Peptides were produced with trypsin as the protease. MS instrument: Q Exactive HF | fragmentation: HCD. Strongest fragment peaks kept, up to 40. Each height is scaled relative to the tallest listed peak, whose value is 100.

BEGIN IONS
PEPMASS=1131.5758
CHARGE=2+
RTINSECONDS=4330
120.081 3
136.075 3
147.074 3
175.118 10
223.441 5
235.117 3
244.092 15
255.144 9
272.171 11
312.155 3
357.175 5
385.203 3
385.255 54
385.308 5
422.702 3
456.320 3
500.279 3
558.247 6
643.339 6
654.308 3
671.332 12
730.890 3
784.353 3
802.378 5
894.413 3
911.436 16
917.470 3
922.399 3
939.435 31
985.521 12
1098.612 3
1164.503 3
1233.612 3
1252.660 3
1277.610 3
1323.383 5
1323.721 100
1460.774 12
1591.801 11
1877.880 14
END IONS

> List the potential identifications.
NELSGGIMHPQISGEIVDLPR
Estimated probability: 99%
Close rivals: none found

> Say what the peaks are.
mz,ion
175.118,y1
272.171,y2
385.255,y3
500.279,y4
985.521,y9
1098.612,y10
1323.721,y12
1460.774,y13
730.890,y13²⁺
1591.801,y14
244.092,b2
357.175,b3
558.247,b6
671.332,b7
802.378,b8
939.435,b9
1277.610,b12
1877.880,b18
255.144,y2-NH3
654.308,b7-NH3
784.353,b8-H2O
922.399,b9-NH3
643.339,a7
911.436,a9
235.117,HP internal

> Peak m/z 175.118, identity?
You are looking at y1 at m/z 175.118, which corresponds to the last residue (R), charge 1+.

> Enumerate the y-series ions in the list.
y1, y2, y3, y4, y9, y10, y12, y13 and y14.

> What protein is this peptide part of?
Proliferation marker protein Ki-67 (Mki67, E9PVX6), residues 2452 to 2472.

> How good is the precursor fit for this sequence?
Since the calculated m/z is 1131.5810, the error works out to -4.6 ppm.